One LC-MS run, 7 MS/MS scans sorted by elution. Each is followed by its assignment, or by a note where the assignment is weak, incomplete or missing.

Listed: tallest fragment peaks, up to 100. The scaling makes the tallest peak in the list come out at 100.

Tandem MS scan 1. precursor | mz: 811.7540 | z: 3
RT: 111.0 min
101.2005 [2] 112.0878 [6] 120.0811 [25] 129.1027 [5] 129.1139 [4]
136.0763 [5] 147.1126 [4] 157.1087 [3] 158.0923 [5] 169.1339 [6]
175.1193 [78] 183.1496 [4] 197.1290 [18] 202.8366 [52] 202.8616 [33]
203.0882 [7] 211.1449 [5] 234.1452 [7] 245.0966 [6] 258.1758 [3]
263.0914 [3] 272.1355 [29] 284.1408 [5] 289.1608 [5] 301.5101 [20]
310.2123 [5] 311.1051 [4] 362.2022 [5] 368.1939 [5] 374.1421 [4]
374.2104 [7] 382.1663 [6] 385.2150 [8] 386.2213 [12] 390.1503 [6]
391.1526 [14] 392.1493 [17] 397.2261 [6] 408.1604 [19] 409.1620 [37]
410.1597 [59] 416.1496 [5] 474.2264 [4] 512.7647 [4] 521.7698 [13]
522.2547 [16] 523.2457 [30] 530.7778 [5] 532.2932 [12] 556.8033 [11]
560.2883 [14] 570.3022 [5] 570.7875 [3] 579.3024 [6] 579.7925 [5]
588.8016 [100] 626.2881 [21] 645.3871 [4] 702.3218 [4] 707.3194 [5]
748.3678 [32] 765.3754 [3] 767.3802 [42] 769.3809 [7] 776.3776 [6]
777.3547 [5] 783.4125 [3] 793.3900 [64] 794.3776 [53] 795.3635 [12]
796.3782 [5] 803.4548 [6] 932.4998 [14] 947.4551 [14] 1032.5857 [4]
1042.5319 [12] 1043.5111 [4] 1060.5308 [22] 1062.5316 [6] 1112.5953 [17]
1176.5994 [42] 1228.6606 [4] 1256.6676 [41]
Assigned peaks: 147.11 = y1 +K; 234.15 = y2 +S; 362.20 = y3 +Q; 645.39 = y6 +GLL; 803.45 = y8 +SA; 932.50 = y9 +E; 1176.60 = y11 +PM(ox); 588.80 = y11(2+); 197.13 = b2 +VP; 310.21 = b3 +L; 1060.53 = b11; 530.78 = b11(2+); 579.30 = b12(2+) +P; 1256.67 = b13 +V; 129.10 = y1-18; 1062.53 = y10-17; 1112.60 = y11-64; 556.80 = y11-64(2+); 579.79 = y11-18(2+); 765.38 = y15-17(2+); 1042.53 = b11-18; 521.77 = b11-18(2+); 570.30 = b12-18(2+); 169.13 = a2
Suggested sequence: VPLPPSHASSSPVPM(ox)ESAGLLQSK isolated at M+1
Assignment confidence: 90%
Other contenders: none in contention

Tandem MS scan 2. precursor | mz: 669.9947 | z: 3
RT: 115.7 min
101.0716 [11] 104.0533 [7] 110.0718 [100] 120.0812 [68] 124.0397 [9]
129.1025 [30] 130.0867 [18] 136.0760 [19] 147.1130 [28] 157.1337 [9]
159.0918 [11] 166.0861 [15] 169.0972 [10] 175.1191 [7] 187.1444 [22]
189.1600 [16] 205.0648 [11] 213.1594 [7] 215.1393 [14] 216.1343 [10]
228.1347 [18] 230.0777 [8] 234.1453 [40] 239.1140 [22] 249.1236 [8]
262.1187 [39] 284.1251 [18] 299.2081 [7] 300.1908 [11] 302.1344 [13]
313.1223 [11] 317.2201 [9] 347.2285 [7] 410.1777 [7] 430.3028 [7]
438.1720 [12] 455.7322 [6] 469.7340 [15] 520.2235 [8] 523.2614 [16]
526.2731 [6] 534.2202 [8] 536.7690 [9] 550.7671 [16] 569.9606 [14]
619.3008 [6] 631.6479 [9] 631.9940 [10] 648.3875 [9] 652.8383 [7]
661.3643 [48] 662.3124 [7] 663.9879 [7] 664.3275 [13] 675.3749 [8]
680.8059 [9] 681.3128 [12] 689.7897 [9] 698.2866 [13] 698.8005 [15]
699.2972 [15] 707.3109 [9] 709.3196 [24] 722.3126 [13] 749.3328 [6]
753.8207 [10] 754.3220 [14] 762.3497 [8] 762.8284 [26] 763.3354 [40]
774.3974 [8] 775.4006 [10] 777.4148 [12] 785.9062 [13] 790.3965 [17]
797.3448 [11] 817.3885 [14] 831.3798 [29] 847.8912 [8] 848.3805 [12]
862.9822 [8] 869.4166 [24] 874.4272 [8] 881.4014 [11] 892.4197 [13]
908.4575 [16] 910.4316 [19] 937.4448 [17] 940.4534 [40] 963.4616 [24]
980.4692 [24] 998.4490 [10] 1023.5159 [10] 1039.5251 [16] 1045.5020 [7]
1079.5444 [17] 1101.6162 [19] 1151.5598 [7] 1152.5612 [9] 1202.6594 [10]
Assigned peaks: 147.11 = y1 +K; 234.15 = y2 +S; 347.23 = y3 +I; 777.41 = y7; 908.46 = y8 +M; 1045.50 = y9 +H; 523.26 = y9(2+); 785.91 = y16(2+); 230.08 = b3 +N(deam)GG; 438.17 = b5 +AH; 722.31 = b9; 892.42 = b11 +LG; 963.46 = b12 +A; 550.77 = b13(2+) +H; 680.81 = b15(2+) +ME; 709.32 = b16(2+) +G; 831.38 = b18(2+) +PF; 129.10 = y1-18; 130.09 = y1-17; 216.13 = y2-18; 817.39 = b10-18; 874.43 = b11-18; 749.33 = b17-17(2+); 410.18 = a5; 663.99 = prec-18(3+); 664.33 = prec-17(3+); 228.13 = int. AGV; 284.13 = int. EGP; 104.05 = immonium M; 110.07 = immonium H; 120.08 = immonium F; 681.31 = b15(2+)+i
Suggested sequence: N(deam)GGAHGAGVLGAHMEGPFISK
Assignment confidence: 98%
Other contenders: none in contention

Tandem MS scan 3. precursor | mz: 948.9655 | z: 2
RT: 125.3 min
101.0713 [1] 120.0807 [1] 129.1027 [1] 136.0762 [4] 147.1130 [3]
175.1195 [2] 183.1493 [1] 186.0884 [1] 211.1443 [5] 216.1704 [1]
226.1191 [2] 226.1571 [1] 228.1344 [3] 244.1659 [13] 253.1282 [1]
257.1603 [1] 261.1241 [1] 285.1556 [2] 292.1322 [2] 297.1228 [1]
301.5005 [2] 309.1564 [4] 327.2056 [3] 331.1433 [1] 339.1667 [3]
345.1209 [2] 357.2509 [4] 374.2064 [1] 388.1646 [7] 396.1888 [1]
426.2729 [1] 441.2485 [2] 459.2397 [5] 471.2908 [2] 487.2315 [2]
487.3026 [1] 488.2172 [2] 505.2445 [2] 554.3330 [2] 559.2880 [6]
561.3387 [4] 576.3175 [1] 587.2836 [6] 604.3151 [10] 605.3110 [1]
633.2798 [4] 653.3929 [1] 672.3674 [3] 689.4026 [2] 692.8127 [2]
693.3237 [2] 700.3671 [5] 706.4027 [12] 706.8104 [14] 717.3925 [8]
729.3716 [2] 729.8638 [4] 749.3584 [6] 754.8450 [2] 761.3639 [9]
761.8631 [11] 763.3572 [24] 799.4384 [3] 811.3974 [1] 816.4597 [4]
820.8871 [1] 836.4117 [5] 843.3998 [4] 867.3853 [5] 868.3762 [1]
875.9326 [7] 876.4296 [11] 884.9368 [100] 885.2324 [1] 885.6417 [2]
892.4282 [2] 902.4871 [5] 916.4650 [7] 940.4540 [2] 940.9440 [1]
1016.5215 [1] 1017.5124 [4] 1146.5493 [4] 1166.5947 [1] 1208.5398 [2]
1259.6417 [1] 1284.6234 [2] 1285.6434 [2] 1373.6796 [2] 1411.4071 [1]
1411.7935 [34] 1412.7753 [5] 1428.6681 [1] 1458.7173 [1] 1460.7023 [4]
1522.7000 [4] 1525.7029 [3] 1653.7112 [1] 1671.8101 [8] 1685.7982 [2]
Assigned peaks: 147.11 = y1 +K; 244.17 = y2 +P; 357.25 = y3 +L; 561.34 = y5 +GF; 902.49 = y7 +FH(cam); 1017.51 = y8 +D; 1146.55 = y9 +E; 1259.64 = y10 +I; 1373.68 = y11 +N; 1460.70 = y12 +S; 1671.81 = y14 +PN; 836.41 = y14(2+); 884.94 = y15(2+) +P; 226.12 = b3 +GAP; 129.10 = y1-18; 226.16 = y2-18; 875.93 = y15-18(2+); 876.43 = y15-17(2+); 101.07 = a2; 940.45 = prec-17(2+); 309.16 = int. PPN; 396.19 = int. PPNS; 120.08 = immonium F
Suggested sequence: GAPPNSNIEDFH(cam)GFLPK
Assignment confidence: 70%
Other contenders: none in contention

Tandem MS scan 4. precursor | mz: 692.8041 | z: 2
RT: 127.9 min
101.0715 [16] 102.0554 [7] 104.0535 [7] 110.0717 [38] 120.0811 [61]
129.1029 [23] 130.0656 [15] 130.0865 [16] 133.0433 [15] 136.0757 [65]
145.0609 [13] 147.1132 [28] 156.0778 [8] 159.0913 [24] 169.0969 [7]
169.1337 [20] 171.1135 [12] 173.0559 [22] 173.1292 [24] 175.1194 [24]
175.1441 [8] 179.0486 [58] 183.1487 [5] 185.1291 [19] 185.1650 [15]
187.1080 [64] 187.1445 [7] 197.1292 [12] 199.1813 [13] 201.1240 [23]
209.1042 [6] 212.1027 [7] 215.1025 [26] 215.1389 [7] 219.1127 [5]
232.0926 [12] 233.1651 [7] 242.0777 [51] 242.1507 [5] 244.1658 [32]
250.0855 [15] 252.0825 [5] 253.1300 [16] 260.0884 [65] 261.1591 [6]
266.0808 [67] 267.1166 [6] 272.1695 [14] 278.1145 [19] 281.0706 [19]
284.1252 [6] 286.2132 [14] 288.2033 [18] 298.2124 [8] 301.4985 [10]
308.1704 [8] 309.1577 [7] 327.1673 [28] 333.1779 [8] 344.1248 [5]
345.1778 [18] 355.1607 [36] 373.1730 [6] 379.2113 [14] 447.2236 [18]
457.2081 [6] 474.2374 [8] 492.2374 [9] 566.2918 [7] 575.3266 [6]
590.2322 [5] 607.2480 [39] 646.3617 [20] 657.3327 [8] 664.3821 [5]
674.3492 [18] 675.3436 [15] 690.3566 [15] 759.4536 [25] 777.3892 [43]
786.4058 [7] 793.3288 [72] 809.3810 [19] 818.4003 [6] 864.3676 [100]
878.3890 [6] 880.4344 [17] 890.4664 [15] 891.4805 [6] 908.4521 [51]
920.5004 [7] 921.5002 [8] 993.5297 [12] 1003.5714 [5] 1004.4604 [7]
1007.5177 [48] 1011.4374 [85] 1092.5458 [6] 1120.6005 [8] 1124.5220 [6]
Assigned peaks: 147.11 = y1 +K; 333.18 = y3 +GE; 447.22 = y4 +N; 607.25 = y5 +C(cam); 793.33 = y6 +W; 864.37 = y7 +A; 1011.44 = y8 +F; 1124.52 = y9 +L; 173.06 = b2 +DG; 260.09 = b3 +S; 373.17 = b4 +L; 129.10 = y1-18; 130.09 = y1-17; 242.08 = b3-18; 355.16 = b4-18; 145.06 = a2; 232.09 = a3; 345.18 = a4; 102.06 = immonium E; 120.08 = immonium F; 133.04 = immonium C(cam); 159.09 = immonium W
Suggested sequence: DGSLFAWC(cam)NGEK isolated at M+1
Assignment confidence: 99%
Other contenders: none in contention

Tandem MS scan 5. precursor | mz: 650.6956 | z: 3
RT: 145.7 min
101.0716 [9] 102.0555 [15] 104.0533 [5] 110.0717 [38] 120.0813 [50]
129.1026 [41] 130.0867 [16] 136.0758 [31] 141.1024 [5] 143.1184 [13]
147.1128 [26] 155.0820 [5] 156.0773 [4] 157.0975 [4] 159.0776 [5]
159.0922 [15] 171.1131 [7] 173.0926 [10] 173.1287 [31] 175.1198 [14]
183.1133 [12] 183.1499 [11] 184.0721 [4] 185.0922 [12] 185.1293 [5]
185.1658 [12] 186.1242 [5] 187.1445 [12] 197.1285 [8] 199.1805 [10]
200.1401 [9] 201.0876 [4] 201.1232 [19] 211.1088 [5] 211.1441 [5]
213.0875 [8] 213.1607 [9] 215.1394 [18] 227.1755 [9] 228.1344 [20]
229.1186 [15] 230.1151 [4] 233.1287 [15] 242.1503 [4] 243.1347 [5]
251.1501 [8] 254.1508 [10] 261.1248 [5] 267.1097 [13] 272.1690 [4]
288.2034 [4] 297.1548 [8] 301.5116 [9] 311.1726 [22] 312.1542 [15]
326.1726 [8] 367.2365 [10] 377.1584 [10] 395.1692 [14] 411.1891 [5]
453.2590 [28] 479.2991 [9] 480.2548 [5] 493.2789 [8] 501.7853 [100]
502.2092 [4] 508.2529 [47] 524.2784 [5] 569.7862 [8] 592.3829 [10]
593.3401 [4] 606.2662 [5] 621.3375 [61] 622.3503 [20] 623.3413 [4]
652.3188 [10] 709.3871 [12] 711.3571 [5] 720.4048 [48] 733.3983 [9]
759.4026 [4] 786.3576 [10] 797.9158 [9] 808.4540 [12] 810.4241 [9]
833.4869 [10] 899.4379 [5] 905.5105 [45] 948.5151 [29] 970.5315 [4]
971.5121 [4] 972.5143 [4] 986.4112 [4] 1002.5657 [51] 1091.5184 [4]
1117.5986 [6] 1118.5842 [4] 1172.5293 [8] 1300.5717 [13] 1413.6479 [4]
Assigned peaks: 147.11 = y1 +K; 479.30 = y3 +K(cam)F; 592.38 = y4 +L; 808.45 = y6 +TD; 905.51 = y7 +P; 453.26 = y7(2+); 1002.57 = y8 +P; 501.79 = y8(2+); 1117.60 = y9 +D; 267.11 = b2 +HE; 395.17 = b3 +Q; 508.25 = b4 +I; 621.34 = b5 +L; 311.17 = b5(2+); 720.40 = b6 +V; 833.49 = b7 +L; 948.52 = b8 +D; 129.10 = y1-18; 130.09 = y1-17; 377.16 = b3-18; 480.25 = a4; 593.34 = a5; 185.09 = int. DP-28; 185.17 = int. LV-28; 199.18 = int. IL-28; 201.12 = int. LD-28; 213.09 = int. DP; 213.16 = int. LV; 227.18 = int. IL; 229.12 = int. LD; 242.15 = int. QI; 326.17 = int. LDP; 411.19 = int. DPPT; 709.39 = int. PPTDLK(cam); 759.40 = int. PTDLK(cam)F; 101.07 = immonium Q; 102.06 = immonium E; 110.07 = immonium H; 120.08 = immonium F
Suggested sequence: HEQILVLDPPTDLK(cam)FK
Assignment confidence: 75%
Other contenders: none in contention

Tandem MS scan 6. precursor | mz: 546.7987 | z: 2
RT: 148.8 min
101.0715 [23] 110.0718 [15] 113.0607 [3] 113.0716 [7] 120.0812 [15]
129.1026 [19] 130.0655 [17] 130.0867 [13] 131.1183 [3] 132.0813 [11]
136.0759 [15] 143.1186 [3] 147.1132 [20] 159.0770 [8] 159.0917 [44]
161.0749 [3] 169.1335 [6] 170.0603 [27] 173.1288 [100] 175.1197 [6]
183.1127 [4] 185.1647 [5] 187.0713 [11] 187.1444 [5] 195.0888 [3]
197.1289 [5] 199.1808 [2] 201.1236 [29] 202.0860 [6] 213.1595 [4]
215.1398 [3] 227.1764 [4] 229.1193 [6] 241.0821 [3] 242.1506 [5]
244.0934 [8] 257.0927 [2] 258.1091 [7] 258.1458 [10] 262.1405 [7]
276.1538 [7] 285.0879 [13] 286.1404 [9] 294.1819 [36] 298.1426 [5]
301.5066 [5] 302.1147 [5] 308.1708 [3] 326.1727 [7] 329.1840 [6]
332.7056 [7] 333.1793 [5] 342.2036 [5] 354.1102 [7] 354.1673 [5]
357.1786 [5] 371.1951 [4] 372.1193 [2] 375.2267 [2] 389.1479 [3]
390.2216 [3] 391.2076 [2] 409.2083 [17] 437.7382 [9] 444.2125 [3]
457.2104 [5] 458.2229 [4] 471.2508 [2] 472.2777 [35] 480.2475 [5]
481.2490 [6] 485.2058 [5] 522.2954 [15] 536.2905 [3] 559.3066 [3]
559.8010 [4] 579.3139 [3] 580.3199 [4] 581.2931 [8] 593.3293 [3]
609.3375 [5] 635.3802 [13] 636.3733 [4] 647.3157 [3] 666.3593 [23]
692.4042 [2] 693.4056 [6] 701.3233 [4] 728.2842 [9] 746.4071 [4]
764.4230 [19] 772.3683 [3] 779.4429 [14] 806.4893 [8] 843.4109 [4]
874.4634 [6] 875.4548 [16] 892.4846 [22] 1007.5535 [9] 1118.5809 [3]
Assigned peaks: 147.11 = y1 +K; 294.18 = y2 +F; 409.21 = y3 +D; 522.30 = y4 +L; 635.38 = y5 +I; 764.42 = y6 +E; 892.48 = y7 +Q; 201.12 = b2 +SL; 329.18 = b3 +Q; 458.22 = b4 +E; 129.10 = y1-18; 130.09 = y1-17; 746.41 = y6-18; 874.46 = y7-18; 875.45 = y7-17; 437.74 = y7-18(2+); 183.11 = b2-18; 173.13 = a2; 342.20 = int. ILD; 371.20 = int. LQE; 101.07 = immonium Q; 120.08 = immonium F
Suggested sequence: SLQEILDFK
Assignment confidence: 50%
Other contenders: SLQELLDFK, probability 50%
Leucine and isoleucine cannot be told apart here.

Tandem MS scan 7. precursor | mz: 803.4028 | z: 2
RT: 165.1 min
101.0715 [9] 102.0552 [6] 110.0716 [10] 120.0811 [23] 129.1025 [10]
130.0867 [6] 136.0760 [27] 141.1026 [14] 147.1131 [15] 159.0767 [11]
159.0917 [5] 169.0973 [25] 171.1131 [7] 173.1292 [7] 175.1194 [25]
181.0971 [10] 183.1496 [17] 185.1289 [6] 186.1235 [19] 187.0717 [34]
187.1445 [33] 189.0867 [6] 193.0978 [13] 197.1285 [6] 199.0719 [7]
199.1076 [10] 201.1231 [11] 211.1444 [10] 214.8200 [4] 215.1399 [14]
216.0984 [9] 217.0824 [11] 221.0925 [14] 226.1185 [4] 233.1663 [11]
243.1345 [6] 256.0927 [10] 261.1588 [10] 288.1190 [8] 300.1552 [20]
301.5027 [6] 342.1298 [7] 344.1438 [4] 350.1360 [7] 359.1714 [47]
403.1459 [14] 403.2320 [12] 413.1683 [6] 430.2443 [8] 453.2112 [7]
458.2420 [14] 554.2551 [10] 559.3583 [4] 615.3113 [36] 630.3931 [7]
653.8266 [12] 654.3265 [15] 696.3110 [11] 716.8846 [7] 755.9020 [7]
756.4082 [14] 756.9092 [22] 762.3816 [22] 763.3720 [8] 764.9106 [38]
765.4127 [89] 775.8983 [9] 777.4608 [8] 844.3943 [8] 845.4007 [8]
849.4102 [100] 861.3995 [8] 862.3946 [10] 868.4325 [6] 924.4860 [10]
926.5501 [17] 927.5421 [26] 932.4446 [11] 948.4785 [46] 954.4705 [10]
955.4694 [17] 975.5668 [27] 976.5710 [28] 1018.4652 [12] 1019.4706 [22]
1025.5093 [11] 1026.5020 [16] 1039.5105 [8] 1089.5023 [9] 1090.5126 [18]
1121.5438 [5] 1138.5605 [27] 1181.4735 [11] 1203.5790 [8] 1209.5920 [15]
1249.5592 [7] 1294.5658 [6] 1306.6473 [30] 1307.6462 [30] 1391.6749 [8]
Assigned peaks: 175.12 = y1 +R; 403.23 = y3 +VE; 615.31 = y5 +PD; 762.38 = y6 +F; 849.41 = y7 +S; 948.48 = y8 +V; 1138.56 = y9 +W(kyn); 1209.59 = y10 +A; 1306.65 = y11 +P; 653.83 = y11(2+); 187.07 = b2 +GE; 300.16 = b3 +L; 1203.58 = b11; 1121.54 = y9-17; 159.08 = a2; 344.14 = int. DVE; 359.17 = int. PAW(kyn); 458.24 = int. PAW(kyn)V; 102.06 = immonium E; 120.08 = immonium F; 159.09 = immonium W; 654.33 = y11(2+)+i; 1307.65 = y11+i
Suggested sequence: GELPAW(kyn)VSFPDVER
Assignment confidence: 90%
Other contenders: none in contention

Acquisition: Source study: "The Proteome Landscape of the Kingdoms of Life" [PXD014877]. Experimental condition: organism: Gallus gallus; fraction: high-pH fraction 7. Proteins were subjected to digestion with trypsin. For these measurements the instrument was Q Exactive and fragmentation was done by HCD.